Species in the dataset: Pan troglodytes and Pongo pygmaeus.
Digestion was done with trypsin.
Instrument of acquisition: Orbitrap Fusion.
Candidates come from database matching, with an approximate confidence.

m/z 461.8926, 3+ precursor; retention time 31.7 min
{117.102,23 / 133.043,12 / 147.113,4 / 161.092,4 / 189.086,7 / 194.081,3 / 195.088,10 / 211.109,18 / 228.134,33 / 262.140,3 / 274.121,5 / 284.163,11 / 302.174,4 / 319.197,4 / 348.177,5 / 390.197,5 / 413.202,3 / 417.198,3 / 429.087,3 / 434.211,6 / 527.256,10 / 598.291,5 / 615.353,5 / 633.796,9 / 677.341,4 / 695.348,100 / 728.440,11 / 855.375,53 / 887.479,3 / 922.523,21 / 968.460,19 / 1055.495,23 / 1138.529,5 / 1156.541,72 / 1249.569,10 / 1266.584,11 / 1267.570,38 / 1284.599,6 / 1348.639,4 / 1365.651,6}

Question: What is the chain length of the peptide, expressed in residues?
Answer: Residue count: 12.

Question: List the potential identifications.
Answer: VQTSLC(+57.02)PAHQDK - 99%

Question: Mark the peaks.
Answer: 133.043 [imm C(cam)], 147.113 [y1], 161.092 [TS-28 internal], 189.086 [TS internal], 211.109 [b2-17], 228.134 [b2], 262.140 [y2], 274.121 [LC(+57.02) internal], 348.177 [y6^2+], 390.197 [y3], 434.211 [PAHQ internal], 527.256 [y4], 598.291 [y5], 633.796 [y11-18^2+], 677.341 [y6-18], 695.348 [y6], 855.375 [y7], 968.460 [y8], 1055.495 [y9], 1138.529 [y10-18], 1156.541 [y10], 1266.584 [y11-18], 1267.570 [y11-17], 1284.599 [y11]

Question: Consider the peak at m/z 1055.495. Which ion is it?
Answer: What appears at m/z 1055.495 is y9, namely the last 9 residues (SLCPAHQDK), charge 1+.